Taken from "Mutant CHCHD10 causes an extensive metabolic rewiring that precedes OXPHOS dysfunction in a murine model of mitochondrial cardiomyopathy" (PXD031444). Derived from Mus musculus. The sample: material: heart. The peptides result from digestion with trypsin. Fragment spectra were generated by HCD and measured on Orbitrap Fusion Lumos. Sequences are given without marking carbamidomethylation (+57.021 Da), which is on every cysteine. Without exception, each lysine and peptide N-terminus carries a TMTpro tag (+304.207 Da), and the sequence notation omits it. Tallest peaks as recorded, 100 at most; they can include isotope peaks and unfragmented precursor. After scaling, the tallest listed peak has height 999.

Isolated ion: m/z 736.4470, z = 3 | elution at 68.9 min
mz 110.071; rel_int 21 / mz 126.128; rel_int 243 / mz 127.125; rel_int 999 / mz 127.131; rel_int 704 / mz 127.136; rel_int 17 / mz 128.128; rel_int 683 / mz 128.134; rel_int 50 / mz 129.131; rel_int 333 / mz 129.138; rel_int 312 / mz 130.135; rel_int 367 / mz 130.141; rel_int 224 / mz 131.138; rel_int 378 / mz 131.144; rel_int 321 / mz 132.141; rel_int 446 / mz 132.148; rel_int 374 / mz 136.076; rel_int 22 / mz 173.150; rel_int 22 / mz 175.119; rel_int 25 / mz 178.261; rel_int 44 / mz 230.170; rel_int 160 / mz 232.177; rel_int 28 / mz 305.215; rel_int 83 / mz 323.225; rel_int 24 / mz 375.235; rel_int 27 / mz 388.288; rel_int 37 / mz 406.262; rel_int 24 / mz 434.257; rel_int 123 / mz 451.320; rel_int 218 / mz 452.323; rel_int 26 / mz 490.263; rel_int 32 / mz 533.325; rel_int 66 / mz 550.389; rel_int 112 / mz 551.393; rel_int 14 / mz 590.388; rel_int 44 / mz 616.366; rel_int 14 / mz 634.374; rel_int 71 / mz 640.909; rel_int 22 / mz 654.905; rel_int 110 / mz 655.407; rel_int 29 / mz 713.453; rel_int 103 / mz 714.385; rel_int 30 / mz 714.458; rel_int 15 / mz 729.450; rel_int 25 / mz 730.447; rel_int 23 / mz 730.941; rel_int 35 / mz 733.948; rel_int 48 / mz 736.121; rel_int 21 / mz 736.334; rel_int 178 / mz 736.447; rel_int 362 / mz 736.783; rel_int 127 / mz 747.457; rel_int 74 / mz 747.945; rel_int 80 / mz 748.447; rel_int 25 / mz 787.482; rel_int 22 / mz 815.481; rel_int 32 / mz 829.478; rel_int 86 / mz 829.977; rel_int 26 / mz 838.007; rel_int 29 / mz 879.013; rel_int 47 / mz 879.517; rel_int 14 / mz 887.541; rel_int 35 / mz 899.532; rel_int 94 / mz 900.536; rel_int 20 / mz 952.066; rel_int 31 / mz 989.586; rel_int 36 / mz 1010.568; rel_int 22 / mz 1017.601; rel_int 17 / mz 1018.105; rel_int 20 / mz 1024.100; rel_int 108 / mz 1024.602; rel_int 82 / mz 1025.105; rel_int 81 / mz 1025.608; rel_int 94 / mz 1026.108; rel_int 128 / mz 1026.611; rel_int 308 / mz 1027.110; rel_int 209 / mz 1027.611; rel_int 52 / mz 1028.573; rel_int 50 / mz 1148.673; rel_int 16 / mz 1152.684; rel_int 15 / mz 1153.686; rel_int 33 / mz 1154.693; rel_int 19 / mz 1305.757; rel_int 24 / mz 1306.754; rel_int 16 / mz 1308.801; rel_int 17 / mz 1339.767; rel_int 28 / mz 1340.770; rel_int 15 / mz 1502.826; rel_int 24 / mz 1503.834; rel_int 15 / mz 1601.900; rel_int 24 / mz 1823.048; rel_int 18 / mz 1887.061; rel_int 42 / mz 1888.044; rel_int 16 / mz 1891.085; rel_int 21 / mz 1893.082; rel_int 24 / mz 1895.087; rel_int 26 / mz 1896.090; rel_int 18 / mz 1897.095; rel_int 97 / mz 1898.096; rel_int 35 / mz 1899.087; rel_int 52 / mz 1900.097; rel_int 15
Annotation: 451.320 y1 +K, 550.389 y2 +V, 713.453 y3 +Y, 899.532 y4 +W, 1028.573 y5 +E, 730.941 y6^2 +K, 787.482 y7^2 +I, 838.007 y8^2 +T, 887.541 y9^2 +V, 434.257 b1 +E, 533.325 b2 +V, 634.374 b3 +T, 747.457 b4 +I, 590.388 b5^2 +K, 1308.801 b6 +E, 654.905 b6^2, 747.945 b7^2 +W, 829.478 b8^2 +Y, 879.013 b9^2 +V, 1010.568 y5-18, 616.366 b3-18, 729.450 b4-18, 406.262 a1, 736.447 parent^3, 136.076 imm(Y), 305.215 tag ion, 126.128 reporter ion, 127.125 reporter ion, 127.131 reporter ion, 127.136 reporter ion, 128.128 reporter ion, 128.134 reporter ion, 129.131 reporter ion, 129.138 reporter ion, 130.135 reporter ion, 130.141 reporter ion, 131.138 reporter ion, 131.144 reporter ion, 132.141 reporter ion, 132.148 reporter ion, 452.323 y1 M+1, 551.393 y2 M+1, 655.407 b6^2 M+1, 714.458 y3 M+1, 730.447 b4-18 M+1, 736.783 parent^3 M+1, 748.447 b7^2 M+1, 829.977 b8^2 M+1, 879.517 b9^2 M+1, 900.536 y4 M+1
Proposed sequence: EVTIKEWYVK, 0.99
Molecular formula: C86[13C]21H170N16[15N]6O26; Monoisotopic mass: 2206.3183 Da; Intensity explained: 75%; Bonds covered: 9 of 9; Neutral mass: 2206.319 Da; Residues the ladder does not order: none